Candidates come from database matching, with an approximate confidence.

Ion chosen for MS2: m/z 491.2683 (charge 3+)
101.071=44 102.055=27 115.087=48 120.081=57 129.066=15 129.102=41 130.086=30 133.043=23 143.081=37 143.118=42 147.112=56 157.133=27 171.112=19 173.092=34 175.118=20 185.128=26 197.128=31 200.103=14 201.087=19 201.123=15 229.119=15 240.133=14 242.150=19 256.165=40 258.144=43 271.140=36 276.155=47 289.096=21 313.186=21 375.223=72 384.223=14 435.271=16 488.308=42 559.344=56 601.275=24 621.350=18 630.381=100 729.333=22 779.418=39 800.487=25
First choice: AAQLC[+57.0215]GAGLAAIVEK
Match confidence: 99%
Molecular formula: C63H110N18O20S | Explained intensity: 81% | Bonds covered: 12 of 14 | Protein match: Hexokinase HKDC1 (HKDC1, Q2TB90) | Organism: Homo sapiens | Order not shown by the fragments: C5-G6
Peak assignments: 101.071 (imm. Q); 102.055 (imm. E); 115.087 (a2); 129.066 (GA internal); 129.102 (y1-H2O); 130.086 (y1-NH3); 133.043 (imm. C(cam)); 143.081 (b2); 143.118 (GL-CO internal); 147.112 (y1); 157.133 (LA-CO internal); 171.112 (GL internal); 185.128 (LA internal); 200.103 (AQ internal); 201.123 (VE-CO internal); 229.119 (VE internal); 242.150 (QL internal); 256.165 (LAA internal); 258.144 (y2-H2O); 271.140 (b3); 276.155 (y2); 289.096 (C[+57.0215]GA internal); 313.186 (AQL internal); 375.223 (y3); 384.223 (b4); 488.308 (y4); 559.344 (y5); 601.275 (b6); 630.381 (y6); 729.333 (b8); 800.487 (y8)

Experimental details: The sample originates from Homo sapiens. Sample conditions: run type: fraction series; strain: HCCLM3; material: cells; health: hepatocellular carcinoma; method: Q Exactive, data-dependent LC-MS/MS. The peptide ions were fragmented by HCD.